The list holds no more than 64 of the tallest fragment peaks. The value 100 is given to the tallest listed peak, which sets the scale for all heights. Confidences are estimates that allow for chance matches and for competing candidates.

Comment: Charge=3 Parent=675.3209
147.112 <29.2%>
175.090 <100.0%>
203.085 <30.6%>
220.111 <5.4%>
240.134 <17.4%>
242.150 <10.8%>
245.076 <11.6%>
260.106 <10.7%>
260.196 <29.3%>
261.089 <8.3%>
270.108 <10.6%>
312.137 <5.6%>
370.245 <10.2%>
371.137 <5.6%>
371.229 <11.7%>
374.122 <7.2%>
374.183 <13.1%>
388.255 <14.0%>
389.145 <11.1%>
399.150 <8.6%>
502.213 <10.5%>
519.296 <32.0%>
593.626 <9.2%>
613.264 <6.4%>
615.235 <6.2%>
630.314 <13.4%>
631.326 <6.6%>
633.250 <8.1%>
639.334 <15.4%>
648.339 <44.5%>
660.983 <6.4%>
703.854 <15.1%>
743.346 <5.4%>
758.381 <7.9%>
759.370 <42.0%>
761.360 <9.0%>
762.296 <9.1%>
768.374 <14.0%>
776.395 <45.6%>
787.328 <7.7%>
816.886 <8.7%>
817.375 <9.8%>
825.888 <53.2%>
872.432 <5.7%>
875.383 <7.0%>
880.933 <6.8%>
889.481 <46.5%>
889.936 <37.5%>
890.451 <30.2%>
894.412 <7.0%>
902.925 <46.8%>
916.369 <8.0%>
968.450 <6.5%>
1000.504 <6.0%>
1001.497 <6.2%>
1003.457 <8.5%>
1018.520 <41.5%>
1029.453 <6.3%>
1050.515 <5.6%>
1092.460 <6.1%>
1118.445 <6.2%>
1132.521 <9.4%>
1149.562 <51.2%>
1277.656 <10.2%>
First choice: (carb)-AMKDEEKMEIQEMQLK, probability 45% / (carb)-AMKDEEKMELQEMQLK, probability 45% / AMK(carb)DEEKMEIQEMQLK, probability 5%
Precursor neutral mass: 2022.941 Da
Ions assigned, taking the likeliest candidate:
y1 147.112
y2 260.196
y3 388.255
y4 519.296
y5 648.339
y6 776.395
y7 889.481
y8 1018.520
y9 1149.562
y10 1277.656
y10(2+) 639.334
y11(2+) 703.854
y12(2+) 768.374
y13(2+) 825.888
y14(2+) 889.936
y14(3+) 593.626
b3 374.183
b7 875.383
y3-H2O 370.245
y3-NH3 371.229
y6-H2O 758.381
y6-NH3 759.370
y8-H2O 1000.504
y8-NH3 1001.497
y13-H2O(2+) 816.886
y13-NH3(2+) 817.375
y14-H2O(2+) 880.933
b9-NH3 1118.445
internal-IQ 242.150
internal-DE 245.076
internal-MQ 260.106
internal-ME 261.089
internal-QEM-H2O 371.137
internal-QEM 389.145
internal-KDEE 502.213

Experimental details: The sample was sourced from Homo sapiens. Sample details: material: saphenous vein tissue; clinical group: varicose vein; extract: 4 M guanidine hydrochloride extract. The protein sample was treated with trypsin for digestion. Tandem mass spectra were obtained by HCD.